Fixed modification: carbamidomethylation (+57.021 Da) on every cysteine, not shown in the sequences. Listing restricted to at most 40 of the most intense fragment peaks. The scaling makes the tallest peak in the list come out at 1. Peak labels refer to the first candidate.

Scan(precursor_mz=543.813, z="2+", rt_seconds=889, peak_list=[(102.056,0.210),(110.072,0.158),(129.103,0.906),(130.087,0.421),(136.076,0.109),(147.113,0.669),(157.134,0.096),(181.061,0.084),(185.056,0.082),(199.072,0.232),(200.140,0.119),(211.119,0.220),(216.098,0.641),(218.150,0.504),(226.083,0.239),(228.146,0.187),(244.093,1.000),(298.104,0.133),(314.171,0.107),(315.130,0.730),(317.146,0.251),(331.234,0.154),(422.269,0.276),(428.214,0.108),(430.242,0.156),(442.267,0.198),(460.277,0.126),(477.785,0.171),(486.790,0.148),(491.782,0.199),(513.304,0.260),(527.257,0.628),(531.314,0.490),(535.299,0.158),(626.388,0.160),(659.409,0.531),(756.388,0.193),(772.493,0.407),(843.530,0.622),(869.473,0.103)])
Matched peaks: y1 at 147.113 | y2 at 218.150 | y3 at 331.234 | y4 at 460.277 | y5 at 531.314 | y6 at 659.409 | y7 at 772.493 | y8 at 843.530 | y8++ at 422.269 | y9++ at 486.790 | b2 at 244.093 | b3 at 315.130 | b4 at 428.214 | b7 at 756.388 | b8 at 869.473 | y1-H2O at 129.103 | y1-NH3 at 130.087 | y2-H2O at 200.140 | y4-H2O at 442.267 | y5-H2O at 513.304 | y9-H2O++ at 477.785 | b2-H2O at 226.083 | b3-NH3 at 298.104 | a2 at 216.098 | precursor-NH3++ at 535.299 | int. EAL at 314.171 | imm(E) at 102.056
Candidates, best first:
1. NEALKAEIAK (confidence 99%)
Calculated monoisotopic mass: 1085.6081 Da
Explained intensity: 79%
Cleavages seen: 9 of 9
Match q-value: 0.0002
Observed mass: 1085.611 Da
Residues whose order the peaks leave open: none

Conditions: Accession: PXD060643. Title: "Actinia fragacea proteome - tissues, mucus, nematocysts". Sample species: Actinia fragacea. The digesting enzyme was trypsin. The fragmentation method was HCD, and the measurements were made on Q Exactive HF.